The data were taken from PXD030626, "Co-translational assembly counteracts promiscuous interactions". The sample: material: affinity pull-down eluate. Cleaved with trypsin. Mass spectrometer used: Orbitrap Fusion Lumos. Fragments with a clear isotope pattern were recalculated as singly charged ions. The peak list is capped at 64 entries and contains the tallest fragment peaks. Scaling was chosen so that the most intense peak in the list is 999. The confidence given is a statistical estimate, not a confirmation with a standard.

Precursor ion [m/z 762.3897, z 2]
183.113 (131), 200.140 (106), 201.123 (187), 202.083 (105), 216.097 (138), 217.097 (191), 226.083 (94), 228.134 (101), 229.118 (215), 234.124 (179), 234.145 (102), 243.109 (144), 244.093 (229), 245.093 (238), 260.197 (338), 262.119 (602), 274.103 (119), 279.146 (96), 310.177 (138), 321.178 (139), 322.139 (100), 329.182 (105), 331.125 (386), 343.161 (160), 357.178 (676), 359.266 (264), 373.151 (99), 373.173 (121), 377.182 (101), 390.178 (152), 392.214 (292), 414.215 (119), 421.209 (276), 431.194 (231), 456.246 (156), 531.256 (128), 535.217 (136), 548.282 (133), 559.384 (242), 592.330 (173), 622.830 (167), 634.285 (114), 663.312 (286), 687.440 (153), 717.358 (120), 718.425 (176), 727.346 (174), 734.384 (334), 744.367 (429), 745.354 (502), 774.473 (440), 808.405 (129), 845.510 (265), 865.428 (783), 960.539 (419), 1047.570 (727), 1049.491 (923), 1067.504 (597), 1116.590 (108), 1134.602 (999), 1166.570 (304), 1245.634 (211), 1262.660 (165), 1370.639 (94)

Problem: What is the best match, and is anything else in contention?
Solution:
1. FNQSSDASQSLVIK (confident, 99%)

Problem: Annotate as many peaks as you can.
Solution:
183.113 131 ?
200.140 106 ?
201.123 187 ?
202.083 105 ?
216.097 138 ?
217.097 191 ?
226.083 94 ?
228.134 101 ?
229.118 215 ?
234.124 179 a2
234.145 102 ?
243.109 144 ?
244.093 229 ?
245.093 238 b2-NH3
260.197 338 y2
262.119 602 b2
274.103 119 internal SDA
279.146 96 ?
310.177 138 ?
321.178 139 ?
322.139 100 ?
329.182 105 internal QSL
331.125 386 ?
343.161 160 ?
357.178 676 ?
359.266 264 y3
373.151 99 b3-NH3
373.173 121 ?
377.182 101 ?
390.178 152 b3
392.214 292 ?
414.215 119 ?
421.209 276 ?
431.194 231 ?
456.246 156 ?
531.256 128 ?
535.217 136 ?
548.282 133 ?
559.384 242 y5
592.330 173 ?
622.830 167 y12-H2O 2+
634.285 114 ?
663.312 286 ?
687.440 153 y6
717.358 120 ?
718.425 176 ?
727.346 174 ?
734.384 334 ?
744.367 429 ?
745.354 502 ?
774.473 440 y7
808.405 129 ?
845.510 265 y8
865.428 783 ?
960.539 419 y9
1047.570 727 y10
1049.491 923 ?
1067.504 597 ?
1116.590 108 y11-H2O
1134.602 999 y11
1166.570 304 ?
1245.634 211 y12-NH3
1262.660 165 y12
1370.639 94 ?